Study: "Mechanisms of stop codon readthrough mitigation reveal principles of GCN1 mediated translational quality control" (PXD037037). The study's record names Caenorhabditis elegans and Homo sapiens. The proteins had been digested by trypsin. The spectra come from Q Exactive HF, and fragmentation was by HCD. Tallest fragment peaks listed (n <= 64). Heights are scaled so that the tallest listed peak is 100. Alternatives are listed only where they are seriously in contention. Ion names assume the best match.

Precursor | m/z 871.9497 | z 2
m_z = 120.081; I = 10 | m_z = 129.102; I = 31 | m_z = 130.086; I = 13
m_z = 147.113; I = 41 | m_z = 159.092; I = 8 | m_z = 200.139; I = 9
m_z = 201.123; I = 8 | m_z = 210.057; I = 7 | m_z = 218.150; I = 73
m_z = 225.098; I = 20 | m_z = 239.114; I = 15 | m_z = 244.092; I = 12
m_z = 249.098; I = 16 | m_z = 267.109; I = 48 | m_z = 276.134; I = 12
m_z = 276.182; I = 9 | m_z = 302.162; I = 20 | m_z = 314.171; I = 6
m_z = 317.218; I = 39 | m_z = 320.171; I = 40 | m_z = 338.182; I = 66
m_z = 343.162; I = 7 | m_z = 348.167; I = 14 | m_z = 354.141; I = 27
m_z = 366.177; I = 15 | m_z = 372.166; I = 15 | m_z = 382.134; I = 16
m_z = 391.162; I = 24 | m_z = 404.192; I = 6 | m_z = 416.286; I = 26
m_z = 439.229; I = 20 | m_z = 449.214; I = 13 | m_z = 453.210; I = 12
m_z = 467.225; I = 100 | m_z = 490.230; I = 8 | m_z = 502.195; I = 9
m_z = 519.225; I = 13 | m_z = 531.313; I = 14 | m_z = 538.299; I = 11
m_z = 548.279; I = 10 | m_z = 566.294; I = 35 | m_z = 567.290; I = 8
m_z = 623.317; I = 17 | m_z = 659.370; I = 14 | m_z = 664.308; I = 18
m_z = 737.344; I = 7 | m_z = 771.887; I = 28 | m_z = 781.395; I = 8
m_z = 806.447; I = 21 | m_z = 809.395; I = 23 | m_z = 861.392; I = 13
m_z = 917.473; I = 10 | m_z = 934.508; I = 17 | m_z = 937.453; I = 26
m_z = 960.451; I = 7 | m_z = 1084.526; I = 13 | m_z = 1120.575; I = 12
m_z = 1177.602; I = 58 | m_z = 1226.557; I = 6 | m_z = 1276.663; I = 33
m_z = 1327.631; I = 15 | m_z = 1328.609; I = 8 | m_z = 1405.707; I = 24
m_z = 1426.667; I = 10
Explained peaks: 467.225 b4, 218.150 y2, 338.182 b3, 1177.602 y10, 267.109 internal HE, 147.113 y1, 320.171 b3-H2O, 317.218 y3, 566.294 b5, 1276.663 y11, 129.102 y1-H2O, 771.887 y13(2+), 354.141 internal SHE, 416.286 y4, 937.453 b8, 391.162 internal FQD, 1405.707 y12, 809.395 b7, 806.447 y7, 439.229 a4, 225.098 internal SH, 664.308 b11(2+), 623.317 b6, 934.508 y8, 249.098 internal HE-H2O, 366.177 internal HEV, 372.166 internal GWQ, 239.114 internal HE-CO, 659.370 y6, 531.313 y5, 348.167 internal HEV-H2O, 130.086 y1-NH3, 1084.526 b9, 449.214 b4-H2O, 453.210 internal SHEV, 1120.575 y9, 244.092 internal QD, 276.134 internal QF, 538.299 a5, 120.081 imm. F, 1426.667 b12, 917.473 y8-NH3, 548.279 b5-H2O, 200.139 y2-H2O, 490.230 internal FQDV, 781.395 a7, 201.123 b2, 159.092 imm. W, 343.162 internal QDV, 404.192 internal QFQ, 314.171 internal DVV
Top candidate: LSHEVGWQFQDVVAK (prob. 0.99)
Modified residues: none | Elemental formula: C80H119N21O23 | Intensity explained: 89% | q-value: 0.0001 | Taxon: Caenorhabditis elegans | Neutral mass: 1741.885 Da | Order taken from the database: L1-S2